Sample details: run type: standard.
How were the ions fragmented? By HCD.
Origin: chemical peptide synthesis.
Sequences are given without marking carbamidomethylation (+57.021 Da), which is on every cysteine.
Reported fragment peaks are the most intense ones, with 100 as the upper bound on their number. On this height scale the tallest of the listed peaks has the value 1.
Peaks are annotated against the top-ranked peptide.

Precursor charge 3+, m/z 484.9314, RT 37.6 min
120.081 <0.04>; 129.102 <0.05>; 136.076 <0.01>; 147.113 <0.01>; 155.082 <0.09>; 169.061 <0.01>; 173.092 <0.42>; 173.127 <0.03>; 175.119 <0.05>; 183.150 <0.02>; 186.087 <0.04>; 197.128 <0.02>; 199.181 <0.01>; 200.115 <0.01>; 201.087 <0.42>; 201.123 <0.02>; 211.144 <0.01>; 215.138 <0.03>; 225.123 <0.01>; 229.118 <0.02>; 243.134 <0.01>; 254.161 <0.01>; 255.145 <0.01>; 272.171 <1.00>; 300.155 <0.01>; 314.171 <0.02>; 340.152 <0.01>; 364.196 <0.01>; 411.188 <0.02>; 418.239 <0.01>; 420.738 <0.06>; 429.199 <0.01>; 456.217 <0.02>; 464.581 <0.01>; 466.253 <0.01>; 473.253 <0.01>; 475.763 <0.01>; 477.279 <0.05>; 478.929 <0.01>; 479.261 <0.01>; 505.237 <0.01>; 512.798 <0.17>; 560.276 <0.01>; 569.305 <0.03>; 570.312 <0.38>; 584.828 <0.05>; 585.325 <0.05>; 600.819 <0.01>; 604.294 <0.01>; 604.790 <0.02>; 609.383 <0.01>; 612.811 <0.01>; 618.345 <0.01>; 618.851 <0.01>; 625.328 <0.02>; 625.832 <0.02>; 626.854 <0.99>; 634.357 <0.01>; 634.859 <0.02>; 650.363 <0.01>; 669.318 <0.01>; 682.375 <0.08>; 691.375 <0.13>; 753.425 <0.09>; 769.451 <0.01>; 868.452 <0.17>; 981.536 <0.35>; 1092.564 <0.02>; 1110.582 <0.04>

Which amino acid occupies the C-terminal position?
R = arginine.

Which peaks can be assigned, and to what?
175.119 -> y1 +R; 272.171 -> y2 +P; 364.196 -> y6++; 420.738 -> y7++ +L; 477.279 -> y8++ +L; 512.798 -> y9++ +A; 570.312 -> y10++ +D; 626.854 -> y11++ +L; 418.239 -> y11+++; 691.375 -> y12++ +E; 201.087 -> b2 +AE; 314.171 -> b3 +L; 429.199 -> b4 +D; 254.161 -> y2-H2O; 255.145 -> y2-NH3; 618.345 -> y11-NH3++; 682.375 -> y12-H2O++; 411.188 -> b4-H2O; 173.092 -> a2; 478.929 -> prec-H2O+++; 479.261 -> prec-NH3+++; 201.123 -> int LD-CO; 215.138 -> int EL-CO; 225.123 -> int EL-H2O; 229.118 -> int LD; 243.134 -> int EL; 300.155 -> int LDA; 456.217 -> int RSPD; 618.851 -> y11-NH3++ isotope

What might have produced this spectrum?
1) AELDALLRSPDPR (prob. 0.99)